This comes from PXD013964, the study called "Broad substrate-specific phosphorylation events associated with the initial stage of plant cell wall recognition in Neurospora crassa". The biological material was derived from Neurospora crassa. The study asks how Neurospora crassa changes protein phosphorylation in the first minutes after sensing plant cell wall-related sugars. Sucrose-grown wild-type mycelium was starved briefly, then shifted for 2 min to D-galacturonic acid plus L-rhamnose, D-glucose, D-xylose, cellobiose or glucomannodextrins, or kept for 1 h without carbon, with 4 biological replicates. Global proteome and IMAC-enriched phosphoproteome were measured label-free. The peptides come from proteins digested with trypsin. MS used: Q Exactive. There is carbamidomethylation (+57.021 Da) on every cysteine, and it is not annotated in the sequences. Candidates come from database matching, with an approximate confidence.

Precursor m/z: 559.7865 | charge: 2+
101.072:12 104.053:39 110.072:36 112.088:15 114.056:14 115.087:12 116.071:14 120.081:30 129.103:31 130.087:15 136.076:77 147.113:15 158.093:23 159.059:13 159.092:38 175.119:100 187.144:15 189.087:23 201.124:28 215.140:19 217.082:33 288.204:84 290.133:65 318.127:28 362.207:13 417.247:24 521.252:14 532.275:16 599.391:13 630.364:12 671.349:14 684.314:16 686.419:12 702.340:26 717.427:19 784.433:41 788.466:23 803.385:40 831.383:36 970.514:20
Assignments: 175.12 is y1 +R, 288.20 is y2 +L, 417.25 is y3 +E, 532.28 is y4 +D, 318.13 is b2 +MW, 702.34 is b5 +LRD, 831.38 is b6 +E, 158.09 is y1-NH3, 671.35 is y5-NH3, 784.43 is y6-NH3, 970.51 is y7-NH3, 290.13 is a2, 803.39 is a6, 104.05 is immonium M, 112.09 is immonium R-NH3, 159.09 is immonium W
Best match: MWLRDELR (confidence 0.90)
Mods: none | Elemental formula: C49H79N15O13S | Monoisotopic mass: 1117.5702 Da | Share of listed intensity explained: 55% | Backbone bonds with an ion: 5 of 7 | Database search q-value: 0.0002 | Taxon: Neurospora crassa | Neutral mass: 1117.558 Da